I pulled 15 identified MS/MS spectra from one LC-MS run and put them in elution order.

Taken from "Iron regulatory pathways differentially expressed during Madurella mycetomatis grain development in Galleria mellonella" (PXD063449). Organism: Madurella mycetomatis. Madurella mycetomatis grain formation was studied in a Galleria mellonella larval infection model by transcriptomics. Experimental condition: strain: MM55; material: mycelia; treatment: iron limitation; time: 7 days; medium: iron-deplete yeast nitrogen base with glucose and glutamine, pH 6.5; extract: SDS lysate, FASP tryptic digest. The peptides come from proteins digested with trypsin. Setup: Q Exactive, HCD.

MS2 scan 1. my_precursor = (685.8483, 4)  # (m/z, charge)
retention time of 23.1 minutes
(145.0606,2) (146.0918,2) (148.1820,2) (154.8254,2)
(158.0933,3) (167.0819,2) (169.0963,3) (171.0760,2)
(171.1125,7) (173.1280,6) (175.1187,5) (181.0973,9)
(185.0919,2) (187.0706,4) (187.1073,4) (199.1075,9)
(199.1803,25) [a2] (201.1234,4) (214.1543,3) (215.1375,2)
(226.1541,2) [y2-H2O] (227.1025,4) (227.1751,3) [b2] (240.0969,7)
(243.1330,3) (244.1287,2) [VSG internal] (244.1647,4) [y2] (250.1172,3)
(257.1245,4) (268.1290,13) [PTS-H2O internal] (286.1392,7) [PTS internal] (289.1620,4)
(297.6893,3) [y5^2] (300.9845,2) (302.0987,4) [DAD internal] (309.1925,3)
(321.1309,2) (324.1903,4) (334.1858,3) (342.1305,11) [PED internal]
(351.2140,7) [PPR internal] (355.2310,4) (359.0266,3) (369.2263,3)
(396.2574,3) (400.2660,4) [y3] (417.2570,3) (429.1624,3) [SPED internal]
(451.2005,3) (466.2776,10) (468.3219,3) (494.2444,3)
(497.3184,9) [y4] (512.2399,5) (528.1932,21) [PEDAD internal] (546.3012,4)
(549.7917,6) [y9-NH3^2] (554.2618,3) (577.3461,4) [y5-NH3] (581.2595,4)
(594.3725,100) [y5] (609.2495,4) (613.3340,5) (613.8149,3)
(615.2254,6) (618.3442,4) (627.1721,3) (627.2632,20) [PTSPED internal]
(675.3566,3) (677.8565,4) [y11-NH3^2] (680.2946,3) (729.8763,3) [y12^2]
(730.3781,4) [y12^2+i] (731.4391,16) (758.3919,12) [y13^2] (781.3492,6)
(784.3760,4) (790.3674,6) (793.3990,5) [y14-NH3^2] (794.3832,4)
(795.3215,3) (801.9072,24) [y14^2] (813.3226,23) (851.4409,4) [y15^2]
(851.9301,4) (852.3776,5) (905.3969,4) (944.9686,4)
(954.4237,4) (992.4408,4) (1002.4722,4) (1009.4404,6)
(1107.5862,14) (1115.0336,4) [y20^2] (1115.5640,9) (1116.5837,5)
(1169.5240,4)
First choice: LIPTSPEDADVSGSQQQQQHPPRPK
Certainty: 0.90

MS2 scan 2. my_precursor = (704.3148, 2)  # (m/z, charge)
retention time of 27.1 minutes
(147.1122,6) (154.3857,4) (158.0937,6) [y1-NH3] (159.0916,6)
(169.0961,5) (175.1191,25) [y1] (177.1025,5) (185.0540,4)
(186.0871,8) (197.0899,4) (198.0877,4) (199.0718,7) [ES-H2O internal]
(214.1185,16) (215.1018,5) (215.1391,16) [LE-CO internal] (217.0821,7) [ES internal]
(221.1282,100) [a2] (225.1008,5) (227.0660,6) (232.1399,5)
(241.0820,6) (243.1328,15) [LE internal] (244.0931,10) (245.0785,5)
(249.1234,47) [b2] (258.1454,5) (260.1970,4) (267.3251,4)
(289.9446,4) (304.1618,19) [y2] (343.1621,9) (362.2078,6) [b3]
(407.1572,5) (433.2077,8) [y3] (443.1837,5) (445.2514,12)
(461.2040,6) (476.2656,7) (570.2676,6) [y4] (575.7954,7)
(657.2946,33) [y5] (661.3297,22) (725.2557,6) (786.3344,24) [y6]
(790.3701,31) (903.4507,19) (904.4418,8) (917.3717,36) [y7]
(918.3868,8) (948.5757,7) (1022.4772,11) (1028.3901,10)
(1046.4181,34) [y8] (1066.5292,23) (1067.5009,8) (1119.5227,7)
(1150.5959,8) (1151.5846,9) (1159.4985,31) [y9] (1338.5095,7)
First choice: TFLEMESHEER
Certainty: 0.99

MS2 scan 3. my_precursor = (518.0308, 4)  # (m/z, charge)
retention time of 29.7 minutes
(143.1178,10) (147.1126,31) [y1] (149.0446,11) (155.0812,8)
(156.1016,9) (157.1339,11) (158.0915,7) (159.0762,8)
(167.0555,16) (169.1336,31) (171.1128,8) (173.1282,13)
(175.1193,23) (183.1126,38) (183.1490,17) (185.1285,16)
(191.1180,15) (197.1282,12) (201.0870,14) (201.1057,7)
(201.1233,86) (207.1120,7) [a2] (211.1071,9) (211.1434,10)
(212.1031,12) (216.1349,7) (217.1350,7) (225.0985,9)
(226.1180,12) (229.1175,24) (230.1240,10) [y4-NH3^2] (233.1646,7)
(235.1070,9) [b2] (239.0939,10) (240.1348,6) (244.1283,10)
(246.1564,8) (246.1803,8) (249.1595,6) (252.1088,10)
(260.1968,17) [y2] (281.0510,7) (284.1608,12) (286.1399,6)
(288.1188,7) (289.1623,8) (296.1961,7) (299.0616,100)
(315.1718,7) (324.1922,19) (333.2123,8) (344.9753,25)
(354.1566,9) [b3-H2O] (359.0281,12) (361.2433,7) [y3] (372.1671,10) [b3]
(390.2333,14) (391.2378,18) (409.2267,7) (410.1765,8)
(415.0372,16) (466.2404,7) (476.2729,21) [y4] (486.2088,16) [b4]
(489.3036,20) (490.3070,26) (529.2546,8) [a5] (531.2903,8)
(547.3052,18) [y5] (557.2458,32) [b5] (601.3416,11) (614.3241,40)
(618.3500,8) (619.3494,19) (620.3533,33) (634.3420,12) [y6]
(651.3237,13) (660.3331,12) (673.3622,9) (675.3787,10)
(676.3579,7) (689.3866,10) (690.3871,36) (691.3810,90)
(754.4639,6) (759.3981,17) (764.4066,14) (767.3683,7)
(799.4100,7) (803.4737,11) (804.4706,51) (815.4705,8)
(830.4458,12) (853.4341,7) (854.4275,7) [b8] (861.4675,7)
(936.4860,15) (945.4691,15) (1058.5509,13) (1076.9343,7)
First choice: FSHNAPLSKPVSLGSADTLK
Certainty: 0.90

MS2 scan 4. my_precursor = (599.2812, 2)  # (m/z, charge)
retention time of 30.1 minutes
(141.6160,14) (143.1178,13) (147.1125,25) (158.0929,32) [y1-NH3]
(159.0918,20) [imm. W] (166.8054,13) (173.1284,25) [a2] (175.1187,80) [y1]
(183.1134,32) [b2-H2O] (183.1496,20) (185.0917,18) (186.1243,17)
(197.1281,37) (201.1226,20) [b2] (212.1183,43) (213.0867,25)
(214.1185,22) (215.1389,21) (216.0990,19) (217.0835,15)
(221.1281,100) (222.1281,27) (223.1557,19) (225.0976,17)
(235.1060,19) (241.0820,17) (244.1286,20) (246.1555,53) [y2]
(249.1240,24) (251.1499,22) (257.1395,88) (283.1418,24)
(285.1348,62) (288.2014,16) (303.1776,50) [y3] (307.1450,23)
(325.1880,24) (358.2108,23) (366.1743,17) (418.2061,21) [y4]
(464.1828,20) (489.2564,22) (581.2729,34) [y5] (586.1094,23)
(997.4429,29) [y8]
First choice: VTETWYDGAR
Certainty: 0.99

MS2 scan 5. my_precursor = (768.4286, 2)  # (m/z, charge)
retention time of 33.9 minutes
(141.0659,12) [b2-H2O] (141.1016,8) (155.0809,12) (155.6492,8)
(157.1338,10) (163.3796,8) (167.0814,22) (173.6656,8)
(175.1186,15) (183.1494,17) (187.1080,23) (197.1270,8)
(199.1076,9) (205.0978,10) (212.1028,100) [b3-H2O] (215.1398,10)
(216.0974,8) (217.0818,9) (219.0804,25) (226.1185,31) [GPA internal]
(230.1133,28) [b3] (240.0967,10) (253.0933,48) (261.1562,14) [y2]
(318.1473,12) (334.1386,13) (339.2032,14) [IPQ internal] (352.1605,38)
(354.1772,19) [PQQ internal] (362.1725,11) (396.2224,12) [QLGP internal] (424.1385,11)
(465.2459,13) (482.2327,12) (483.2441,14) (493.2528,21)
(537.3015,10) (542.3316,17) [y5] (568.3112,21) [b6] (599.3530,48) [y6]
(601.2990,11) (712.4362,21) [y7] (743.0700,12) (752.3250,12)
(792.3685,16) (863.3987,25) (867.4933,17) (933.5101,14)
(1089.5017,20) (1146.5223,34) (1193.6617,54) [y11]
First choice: ASAIPQQQLGPALNK
Certainty: 0.99
Probable second peptide in the scan: FGGEGPEAAEWSGSR (2+, m/z 768.84): y1 = 175.1186, b2 = 205.0978, y7 = 792.3685, y8 = 863.3987, y10 = 1089.5017, y11 = 1146.5223

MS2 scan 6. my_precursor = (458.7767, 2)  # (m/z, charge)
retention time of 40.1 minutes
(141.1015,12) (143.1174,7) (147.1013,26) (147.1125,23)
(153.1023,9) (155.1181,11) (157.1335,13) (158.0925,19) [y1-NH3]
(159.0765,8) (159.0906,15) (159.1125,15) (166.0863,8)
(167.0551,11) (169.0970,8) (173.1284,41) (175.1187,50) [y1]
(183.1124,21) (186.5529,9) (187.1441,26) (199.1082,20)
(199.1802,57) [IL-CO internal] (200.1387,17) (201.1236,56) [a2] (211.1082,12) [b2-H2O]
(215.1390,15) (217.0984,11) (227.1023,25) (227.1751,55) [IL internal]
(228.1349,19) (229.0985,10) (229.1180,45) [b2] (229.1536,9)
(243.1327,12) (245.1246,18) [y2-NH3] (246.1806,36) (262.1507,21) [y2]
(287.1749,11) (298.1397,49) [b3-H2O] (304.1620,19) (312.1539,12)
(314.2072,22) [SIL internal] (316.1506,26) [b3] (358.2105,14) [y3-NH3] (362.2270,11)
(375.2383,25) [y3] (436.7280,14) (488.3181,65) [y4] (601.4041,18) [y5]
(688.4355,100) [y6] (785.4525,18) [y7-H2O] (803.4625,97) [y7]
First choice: IDSILLSR
Certainty: 0.99

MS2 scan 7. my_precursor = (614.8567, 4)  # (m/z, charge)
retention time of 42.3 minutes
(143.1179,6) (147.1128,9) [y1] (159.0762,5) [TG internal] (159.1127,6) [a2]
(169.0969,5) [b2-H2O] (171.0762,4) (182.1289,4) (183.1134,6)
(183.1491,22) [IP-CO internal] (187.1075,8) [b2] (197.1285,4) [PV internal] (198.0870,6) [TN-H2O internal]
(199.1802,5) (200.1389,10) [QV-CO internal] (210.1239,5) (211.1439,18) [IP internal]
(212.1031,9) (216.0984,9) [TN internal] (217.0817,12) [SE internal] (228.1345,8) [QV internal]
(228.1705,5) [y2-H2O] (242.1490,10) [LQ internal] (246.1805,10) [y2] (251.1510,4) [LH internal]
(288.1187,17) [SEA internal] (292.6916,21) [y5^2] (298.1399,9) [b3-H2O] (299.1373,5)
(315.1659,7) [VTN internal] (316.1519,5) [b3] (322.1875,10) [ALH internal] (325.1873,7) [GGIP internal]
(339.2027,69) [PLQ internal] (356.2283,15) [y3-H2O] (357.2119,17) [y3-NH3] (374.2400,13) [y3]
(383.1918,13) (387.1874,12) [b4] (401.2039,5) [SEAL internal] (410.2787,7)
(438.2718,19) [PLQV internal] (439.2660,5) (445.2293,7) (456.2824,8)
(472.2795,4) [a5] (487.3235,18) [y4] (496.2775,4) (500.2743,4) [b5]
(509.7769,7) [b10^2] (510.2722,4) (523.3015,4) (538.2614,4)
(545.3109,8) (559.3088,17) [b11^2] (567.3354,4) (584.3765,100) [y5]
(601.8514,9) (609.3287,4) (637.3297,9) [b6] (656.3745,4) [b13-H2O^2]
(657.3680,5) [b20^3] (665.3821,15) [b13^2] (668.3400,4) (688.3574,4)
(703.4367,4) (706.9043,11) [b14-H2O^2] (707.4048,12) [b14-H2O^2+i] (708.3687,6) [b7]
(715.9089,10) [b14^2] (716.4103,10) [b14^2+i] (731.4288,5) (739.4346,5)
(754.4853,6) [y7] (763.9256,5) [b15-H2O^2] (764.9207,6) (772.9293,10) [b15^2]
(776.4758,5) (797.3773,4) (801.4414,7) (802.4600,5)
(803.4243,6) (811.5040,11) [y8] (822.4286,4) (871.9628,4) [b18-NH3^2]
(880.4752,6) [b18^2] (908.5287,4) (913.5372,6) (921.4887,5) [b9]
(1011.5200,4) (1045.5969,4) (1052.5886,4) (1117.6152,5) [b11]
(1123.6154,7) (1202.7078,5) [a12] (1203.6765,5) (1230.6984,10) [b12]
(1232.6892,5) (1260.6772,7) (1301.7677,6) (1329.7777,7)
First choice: VSEALHAGRPVIVTNTGGIPLQVK
Certainty: 0.99

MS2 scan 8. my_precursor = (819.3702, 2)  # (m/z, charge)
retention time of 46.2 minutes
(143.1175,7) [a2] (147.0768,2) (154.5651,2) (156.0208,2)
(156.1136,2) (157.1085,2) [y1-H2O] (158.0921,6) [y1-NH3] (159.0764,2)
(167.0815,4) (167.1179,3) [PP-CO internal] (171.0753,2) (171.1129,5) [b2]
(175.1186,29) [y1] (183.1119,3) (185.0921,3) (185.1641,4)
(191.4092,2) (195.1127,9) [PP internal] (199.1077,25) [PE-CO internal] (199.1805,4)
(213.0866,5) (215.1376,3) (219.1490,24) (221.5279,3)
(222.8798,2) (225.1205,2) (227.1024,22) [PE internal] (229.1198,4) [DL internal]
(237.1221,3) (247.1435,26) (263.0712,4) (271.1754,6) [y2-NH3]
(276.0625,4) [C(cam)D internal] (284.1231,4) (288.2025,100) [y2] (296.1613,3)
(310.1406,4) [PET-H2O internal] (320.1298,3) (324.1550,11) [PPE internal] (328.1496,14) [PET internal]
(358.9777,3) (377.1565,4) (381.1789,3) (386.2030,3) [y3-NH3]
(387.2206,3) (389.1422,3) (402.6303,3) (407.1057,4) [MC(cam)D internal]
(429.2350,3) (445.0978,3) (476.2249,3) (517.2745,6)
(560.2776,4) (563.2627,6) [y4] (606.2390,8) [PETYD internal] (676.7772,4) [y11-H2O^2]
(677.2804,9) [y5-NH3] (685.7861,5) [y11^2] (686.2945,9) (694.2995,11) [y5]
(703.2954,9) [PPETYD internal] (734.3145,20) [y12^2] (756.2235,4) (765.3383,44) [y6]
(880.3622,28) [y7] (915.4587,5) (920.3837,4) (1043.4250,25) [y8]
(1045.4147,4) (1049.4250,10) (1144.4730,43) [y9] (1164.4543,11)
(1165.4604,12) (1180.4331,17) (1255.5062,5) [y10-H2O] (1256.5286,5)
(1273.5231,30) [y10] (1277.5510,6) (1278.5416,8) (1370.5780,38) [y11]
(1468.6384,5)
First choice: AVPPETYDAMC(cam)DLR
Certainty: 0.99

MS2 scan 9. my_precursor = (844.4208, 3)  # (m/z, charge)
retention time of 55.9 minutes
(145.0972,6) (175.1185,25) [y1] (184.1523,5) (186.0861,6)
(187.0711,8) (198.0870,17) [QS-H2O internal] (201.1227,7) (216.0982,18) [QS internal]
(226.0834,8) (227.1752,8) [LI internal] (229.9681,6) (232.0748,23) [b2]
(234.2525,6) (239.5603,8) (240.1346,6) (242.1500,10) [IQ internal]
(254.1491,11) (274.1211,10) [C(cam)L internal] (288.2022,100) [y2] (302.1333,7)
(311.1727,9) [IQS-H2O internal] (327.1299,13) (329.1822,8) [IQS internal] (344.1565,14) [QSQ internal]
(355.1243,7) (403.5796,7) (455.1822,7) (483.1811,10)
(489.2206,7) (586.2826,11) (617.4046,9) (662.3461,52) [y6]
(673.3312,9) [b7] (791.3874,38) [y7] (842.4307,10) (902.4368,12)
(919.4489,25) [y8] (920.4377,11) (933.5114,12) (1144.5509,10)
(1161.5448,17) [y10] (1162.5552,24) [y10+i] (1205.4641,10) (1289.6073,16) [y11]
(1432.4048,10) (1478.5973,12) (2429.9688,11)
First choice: AC(cam)LGSALIQSQLQNQQESATDIR
Certainty: 0.90

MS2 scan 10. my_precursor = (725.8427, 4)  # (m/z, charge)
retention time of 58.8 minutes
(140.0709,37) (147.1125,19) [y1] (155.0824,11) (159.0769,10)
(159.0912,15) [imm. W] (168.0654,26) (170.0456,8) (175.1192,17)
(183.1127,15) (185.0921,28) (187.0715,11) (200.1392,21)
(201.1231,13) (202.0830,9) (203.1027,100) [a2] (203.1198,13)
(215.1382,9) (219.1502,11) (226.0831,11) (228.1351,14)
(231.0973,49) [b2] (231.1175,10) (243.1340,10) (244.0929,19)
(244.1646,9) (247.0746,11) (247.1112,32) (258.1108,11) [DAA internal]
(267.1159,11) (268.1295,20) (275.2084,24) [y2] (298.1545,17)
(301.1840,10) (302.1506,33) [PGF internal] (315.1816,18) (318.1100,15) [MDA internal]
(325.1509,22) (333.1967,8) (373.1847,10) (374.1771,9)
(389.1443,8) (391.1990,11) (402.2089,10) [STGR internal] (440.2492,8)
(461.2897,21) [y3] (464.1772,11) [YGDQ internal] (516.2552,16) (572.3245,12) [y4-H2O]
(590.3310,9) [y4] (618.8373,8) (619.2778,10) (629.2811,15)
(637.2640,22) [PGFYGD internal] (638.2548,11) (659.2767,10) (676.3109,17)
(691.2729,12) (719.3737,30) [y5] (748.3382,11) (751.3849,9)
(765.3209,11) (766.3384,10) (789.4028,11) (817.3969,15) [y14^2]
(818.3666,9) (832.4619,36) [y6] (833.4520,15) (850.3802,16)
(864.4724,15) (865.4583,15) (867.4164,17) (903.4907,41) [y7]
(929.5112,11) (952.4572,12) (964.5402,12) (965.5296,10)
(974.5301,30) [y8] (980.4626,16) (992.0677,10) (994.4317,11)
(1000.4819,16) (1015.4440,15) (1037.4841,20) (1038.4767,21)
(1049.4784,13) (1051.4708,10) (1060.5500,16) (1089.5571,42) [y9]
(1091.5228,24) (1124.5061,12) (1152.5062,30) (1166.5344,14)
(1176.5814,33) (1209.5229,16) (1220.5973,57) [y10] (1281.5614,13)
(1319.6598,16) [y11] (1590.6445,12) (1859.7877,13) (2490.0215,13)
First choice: TENSTGRPGFYGDQAVMDAALEEWKK
Certainty: 0.99

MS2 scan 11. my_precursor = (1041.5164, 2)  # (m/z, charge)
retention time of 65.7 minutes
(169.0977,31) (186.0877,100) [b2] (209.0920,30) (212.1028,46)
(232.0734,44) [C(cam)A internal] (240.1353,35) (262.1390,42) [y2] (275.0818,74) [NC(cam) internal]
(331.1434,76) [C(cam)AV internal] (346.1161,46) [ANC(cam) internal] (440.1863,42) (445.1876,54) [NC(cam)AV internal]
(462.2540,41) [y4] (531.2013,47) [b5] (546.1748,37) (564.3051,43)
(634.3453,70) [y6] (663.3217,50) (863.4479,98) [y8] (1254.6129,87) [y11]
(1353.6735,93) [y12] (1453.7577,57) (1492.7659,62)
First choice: NANC(cam)AVVVYDITQATSLDK
Certainty: 0.90

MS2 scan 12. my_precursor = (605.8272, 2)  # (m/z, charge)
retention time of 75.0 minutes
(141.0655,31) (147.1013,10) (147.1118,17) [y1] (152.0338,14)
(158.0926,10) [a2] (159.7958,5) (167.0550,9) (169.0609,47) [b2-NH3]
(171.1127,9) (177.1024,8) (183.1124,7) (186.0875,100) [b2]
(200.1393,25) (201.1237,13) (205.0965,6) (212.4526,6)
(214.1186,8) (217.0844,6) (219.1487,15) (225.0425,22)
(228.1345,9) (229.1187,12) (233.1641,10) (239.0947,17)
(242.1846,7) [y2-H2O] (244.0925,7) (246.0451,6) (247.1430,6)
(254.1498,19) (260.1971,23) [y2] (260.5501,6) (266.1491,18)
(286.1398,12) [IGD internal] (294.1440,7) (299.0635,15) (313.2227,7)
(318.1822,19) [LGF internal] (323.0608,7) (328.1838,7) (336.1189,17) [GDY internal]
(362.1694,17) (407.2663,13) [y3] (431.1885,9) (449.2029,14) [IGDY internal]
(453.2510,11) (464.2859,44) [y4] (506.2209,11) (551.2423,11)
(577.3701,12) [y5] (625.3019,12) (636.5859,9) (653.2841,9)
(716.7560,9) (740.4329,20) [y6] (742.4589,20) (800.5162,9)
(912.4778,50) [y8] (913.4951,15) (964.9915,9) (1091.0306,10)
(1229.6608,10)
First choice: ANIGDYLGFLK
Certainty: 0.99

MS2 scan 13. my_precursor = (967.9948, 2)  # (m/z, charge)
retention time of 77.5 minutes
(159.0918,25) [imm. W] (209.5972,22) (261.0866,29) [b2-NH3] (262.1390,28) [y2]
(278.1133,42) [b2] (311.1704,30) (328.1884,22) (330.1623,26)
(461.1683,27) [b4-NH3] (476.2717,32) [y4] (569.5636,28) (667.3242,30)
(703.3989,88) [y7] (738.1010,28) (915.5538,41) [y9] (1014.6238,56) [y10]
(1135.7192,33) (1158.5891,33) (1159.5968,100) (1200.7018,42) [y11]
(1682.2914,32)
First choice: YNEAEQWVIVGGLTLDK
Certainty: 0.90

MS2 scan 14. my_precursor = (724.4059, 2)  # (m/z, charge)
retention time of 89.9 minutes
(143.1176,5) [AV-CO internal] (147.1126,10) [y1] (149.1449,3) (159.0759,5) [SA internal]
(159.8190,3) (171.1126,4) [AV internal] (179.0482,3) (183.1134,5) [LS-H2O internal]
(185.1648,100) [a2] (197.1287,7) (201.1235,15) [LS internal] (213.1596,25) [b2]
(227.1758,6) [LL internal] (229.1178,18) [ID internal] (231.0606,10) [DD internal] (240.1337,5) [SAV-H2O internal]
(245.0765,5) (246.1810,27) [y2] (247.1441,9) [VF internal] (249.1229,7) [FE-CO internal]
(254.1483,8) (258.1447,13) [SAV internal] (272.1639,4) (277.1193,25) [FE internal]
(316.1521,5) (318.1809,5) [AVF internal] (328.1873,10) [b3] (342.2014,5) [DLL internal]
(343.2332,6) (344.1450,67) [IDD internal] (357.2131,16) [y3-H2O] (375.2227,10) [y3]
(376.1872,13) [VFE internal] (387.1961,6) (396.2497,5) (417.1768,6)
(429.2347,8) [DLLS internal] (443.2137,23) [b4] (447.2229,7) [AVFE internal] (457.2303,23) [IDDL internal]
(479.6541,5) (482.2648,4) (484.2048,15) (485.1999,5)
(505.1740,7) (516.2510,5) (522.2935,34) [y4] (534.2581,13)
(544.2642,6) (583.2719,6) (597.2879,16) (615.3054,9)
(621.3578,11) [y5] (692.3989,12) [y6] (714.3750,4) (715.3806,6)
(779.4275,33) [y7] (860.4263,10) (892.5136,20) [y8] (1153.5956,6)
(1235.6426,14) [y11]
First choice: VIDDLLSAVFEVK
Certainty: 0.99

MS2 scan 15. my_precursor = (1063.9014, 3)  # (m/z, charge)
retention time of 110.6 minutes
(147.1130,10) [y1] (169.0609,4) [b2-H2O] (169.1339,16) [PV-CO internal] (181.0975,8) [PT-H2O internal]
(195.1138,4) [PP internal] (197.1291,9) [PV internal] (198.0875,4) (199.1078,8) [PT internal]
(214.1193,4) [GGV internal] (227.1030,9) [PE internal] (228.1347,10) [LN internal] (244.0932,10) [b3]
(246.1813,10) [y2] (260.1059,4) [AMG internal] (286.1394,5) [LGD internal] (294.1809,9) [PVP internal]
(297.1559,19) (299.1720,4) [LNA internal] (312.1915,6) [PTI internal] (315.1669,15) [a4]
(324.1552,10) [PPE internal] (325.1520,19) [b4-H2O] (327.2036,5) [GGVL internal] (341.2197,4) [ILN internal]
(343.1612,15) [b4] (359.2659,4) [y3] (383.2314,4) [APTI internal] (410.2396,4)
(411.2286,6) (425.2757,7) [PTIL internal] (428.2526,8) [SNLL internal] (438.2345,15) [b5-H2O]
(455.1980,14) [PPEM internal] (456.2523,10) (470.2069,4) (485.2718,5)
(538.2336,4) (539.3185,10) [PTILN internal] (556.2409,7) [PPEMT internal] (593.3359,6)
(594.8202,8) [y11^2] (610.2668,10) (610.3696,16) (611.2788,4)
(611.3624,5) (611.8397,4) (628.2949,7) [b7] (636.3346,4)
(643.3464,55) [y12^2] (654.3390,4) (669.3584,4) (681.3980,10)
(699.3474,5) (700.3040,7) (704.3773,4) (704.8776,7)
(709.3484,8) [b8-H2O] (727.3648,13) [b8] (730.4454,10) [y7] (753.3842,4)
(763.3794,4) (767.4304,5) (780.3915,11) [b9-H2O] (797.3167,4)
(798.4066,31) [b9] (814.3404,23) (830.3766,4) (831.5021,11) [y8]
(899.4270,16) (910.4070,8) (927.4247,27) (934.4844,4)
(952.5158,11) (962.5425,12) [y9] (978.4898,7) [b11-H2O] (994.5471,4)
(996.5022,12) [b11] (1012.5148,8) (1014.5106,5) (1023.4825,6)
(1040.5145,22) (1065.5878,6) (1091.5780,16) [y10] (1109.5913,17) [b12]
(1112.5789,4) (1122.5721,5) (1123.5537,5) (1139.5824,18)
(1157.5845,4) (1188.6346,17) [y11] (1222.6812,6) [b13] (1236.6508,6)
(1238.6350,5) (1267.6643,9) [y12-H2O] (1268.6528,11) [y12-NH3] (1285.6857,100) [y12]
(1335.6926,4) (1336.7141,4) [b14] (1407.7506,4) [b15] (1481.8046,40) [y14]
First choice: EGGVLGDVAPTILNAMGLPVPPEMTGSNLLVK
Certainty: 0.99